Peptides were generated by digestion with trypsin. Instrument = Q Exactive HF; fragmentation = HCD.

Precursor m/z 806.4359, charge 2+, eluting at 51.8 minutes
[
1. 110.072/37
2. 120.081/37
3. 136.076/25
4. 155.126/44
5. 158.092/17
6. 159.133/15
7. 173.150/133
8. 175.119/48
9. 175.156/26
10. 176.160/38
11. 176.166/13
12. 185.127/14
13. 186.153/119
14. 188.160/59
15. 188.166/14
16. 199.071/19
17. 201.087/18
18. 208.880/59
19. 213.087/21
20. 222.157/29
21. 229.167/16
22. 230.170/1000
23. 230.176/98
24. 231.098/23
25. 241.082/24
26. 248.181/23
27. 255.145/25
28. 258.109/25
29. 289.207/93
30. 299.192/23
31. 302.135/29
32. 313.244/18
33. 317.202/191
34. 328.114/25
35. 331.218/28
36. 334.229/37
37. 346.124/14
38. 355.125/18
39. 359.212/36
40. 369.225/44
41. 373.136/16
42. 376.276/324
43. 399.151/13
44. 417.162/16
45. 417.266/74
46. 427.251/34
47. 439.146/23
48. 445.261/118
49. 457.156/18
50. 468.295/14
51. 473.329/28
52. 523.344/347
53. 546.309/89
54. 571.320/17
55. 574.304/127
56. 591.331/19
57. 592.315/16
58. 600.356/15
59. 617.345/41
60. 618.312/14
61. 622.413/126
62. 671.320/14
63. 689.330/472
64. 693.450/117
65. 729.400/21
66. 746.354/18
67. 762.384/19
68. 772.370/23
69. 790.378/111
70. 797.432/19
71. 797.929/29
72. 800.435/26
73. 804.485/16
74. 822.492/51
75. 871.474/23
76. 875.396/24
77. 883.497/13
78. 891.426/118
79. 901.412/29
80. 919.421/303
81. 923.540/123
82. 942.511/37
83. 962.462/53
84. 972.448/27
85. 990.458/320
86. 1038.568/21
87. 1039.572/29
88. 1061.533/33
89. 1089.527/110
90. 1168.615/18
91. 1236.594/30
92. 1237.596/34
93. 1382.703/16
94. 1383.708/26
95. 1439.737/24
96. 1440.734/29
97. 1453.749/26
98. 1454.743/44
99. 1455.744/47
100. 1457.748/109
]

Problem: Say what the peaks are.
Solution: 376.276 = y1, 523.344 = y2, 622.413 = y3, 693.450 = y4, 822.492 = y5, 923.540 = y6, 1038.568 = y7, 317.202 = b1, 445.261 = b2, 574.304 = b3, 689.330 = b4, 790.378 = b5, 919.421 = b6, 990.458 = b7, 1089.527 = b8, 1236.594 = b9, 804.485 = y5-H2O, 427.251 = b2-H2O, 671.320 = b4-H2O, 772.370 = b5-H2O, 901.412 = b6-H2O, 972.448 = b7-H2O, 289.207 = a1, 417.266 = a2, 546.309 = a3, 762.384 = a5, 891.426 = a6, 962.462 = a7, 1061.533 = a8, 797.432 = prec-H2O++, 797.929 = prec-NH3++, 201.087 = internal EA, 213.087 = internal TE-H2O, 231.098 = internal TE, 258.109 = internal QE, 302.135 = internal TEA, 328.114 = internal EDT-H2O, 346.124 = internal EDT, 355.125 = internal QED-H2O, 373.136 = internal QED, 417.162 = internal DTEA, 120.081 = immonium F, 230.170 = tag ion, 1237.596 = b9 isotope

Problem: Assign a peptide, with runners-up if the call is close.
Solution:
- (tmt)-SQEDTEAVFK(tmt) (prob. 99%)